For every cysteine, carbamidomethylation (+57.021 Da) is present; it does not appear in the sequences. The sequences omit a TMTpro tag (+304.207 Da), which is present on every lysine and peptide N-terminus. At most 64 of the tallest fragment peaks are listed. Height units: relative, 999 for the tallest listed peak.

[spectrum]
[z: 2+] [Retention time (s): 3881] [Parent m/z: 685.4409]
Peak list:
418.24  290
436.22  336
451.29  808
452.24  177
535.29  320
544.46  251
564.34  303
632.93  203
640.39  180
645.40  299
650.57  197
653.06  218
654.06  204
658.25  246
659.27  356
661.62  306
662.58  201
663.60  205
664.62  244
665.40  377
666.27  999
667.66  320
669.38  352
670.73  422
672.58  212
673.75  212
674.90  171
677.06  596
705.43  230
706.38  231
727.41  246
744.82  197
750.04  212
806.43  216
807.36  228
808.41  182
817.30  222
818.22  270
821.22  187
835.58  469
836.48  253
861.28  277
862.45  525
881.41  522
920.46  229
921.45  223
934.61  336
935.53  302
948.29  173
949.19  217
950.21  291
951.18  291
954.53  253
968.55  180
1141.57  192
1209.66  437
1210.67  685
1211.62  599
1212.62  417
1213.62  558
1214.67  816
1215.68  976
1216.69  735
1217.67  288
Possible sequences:
1. MVGITLK, probability 80%
2. MVGLTLK, probability 10%
Observed mass: 1368.867 Da
Fragment matches for the leading candidate:
m/z 418.24: y5++
m/z 436.22: b1
m/z 451.29: y1
m/z 452.24: y1 13C
m/z 535.29: b2
m/z 564.34: y2 or a3
m/z 665.40: y3
m/z 705.43: b4
m/z 806.43: b5
m/z 835.58: y5
m/z 836.48: y5 13C
m/z 934.61: y6

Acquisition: The biological source of the sample is Homo sapiens. The sample: material: retina (macular punch inferior to fovea); mixed in multiplex: post-mortem interval 12 h and 18 h, 7 donors; fraction: high pH fraction 35% acetonitrile. Digested with trypsin. Data were collected with CID fragmentation on Orbitrap Eclipse. Fragment masses are of low resolution, good to about 0.5 m/z.